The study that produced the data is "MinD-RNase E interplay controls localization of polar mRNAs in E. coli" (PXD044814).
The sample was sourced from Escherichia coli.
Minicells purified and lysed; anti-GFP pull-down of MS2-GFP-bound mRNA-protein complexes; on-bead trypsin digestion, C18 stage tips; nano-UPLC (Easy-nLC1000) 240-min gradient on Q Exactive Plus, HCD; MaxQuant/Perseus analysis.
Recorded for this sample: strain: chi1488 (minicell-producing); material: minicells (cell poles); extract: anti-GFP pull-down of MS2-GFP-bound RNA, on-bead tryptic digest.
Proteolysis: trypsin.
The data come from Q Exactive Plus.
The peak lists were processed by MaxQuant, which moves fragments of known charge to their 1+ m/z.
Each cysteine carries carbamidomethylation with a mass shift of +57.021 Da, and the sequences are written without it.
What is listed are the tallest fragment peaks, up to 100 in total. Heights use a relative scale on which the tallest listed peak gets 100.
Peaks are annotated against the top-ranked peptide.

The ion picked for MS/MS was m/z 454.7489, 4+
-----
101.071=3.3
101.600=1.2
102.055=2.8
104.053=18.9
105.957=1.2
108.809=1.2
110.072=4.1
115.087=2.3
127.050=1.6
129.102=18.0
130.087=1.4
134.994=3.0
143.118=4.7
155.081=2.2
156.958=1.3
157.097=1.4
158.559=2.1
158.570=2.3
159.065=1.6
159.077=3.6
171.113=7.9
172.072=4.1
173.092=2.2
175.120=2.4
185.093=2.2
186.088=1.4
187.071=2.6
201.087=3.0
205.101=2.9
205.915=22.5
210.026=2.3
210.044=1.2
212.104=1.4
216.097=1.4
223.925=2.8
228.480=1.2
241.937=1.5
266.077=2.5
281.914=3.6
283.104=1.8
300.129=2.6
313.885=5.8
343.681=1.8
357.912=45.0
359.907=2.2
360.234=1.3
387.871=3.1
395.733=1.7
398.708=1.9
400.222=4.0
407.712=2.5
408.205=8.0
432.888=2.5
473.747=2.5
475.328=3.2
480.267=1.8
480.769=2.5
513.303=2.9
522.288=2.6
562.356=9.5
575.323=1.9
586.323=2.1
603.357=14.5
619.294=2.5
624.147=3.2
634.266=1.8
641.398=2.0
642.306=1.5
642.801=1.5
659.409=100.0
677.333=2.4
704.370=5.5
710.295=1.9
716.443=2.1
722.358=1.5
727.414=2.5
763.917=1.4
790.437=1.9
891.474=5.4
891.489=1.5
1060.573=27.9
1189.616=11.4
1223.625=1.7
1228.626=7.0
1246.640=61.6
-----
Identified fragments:
475.328  y4
562.356  y5 +S
659.409  y6 +P
790.437  y7 +M
395.733  y7++
891.489  y8 +T
172.072  b2 +NG
300.129  b3 +Q
129.102  y1-H2O
130.087  y1-NH3
641.398  y6-H2O
283.104  b3-NH3
619.294  b13-NH3++
400.222  internal PSSK
513.303  internal PSSKL
101.071  Imm-Q
104.053  Imm-M
Interpretation: NGQAANKAAVTMPSSKLK (highly likely, 90%)
PTMs: none
Molecular formula: C76H134N24O25S
Mass error: -0.4 ppm
Bonds covered: 7 of 17
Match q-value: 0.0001
From protein: Small ribosomal subunit protein uS8 (rpsH, P0A7W9)
Precursor neutral mass: 1814.966 Da